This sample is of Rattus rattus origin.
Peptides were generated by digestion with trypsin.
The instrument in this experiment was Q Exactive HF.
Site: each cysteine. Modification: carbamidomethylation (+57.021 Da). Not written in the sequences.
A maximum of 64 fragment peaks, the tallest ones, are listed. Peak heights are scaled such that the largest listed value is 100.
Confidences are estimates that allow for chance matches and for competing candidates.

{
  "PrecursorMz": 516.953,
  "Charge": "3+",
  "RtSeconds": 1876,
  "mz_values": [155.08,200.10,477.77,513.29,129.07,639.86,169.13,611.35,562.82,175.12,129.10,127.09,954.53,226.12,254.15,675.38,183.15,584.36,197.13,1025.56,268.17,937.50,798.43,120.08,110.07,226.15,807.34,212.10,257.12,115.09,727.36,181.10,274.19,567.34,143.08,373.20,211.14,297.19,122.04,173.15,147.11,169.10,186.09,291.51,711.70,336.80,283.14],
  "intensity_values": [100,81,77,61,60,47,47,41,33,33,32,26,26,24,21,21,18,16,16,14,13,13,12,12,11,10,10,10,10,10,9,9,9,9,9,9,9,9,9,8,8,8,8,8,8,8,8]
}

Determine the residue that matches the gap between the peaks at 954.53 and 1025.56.
Delta = 71.03; match: alanine (A) (residue mass 71.04).

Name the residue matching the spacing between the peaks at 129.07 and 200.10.
The gap comes to 71.03. The residue that fits is alanine (A), residue mass 71.04.

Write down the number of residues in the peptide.
Length: 16 residues.

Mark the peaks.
{"175.12": "y1", "274.19": "y2", "584.36": "y5", "954.53": "y8", "477.77": "y8++", "1025.56": "y9", "513.29": "y9++", "562.82": "y10++", "611.35": "y11++", "639.86": "y12++", "675.38": "y13++", "129.07": "b2", "200.10": "b3", "567.34": "y5-NH3", "727.36": "y6-NH3", "937.50": "y8-NH3", "115.09": "internal-AA-CO", "127.09": "internal-GP-CO", "143.08": "internal-AA", "155.08": "internal-GP", "169.10": "internal-AP", "169.13": "internal-PV-CO", "183.15": "internal-PL-CO", "197.13": "internal-PV", "211.14": "internal-PL", "226.12": "internal-AGP", "254.15": "internal-GPV", "268.17": "internal-PVA"}

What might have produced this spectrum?
1. AGAAGPVAPLCPGRVR | 0.99

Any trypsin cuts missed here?
1 found, after R14.

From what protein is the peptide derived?
Alpha-2-HS-glycoprotein (Ahsg, P24090, Rattus norvegicus), residues 333 to 348.